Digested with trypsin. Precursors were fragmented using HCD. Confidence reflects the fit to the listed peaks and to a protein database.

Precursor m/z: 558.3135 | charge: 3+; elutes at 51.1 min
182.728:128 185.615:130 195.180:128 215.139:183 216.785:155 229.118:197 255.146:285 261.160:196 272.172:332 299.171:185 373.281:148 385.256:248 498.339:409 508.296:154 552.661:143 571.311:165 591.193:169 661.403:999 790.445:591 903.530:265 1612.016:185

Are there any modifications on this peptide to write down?
No reportable modification.

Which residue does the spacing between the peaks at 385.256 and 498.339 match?
The distance between the peaks is 113.083, which fits the residue mass of leucine or isoleucine (L/I), 113.084.

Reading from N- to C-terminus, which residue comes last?
Arginine, symbol R.

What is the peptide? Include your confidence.
TQVELAQLEYLLPR - secure, 99%

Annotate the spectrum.
661.403: y5
790.445: y6
498.339: y4
272.172: y2
255.146: y2-NH3
903.530: y7
385.256: y3
229.118: VE internal
571.311: b5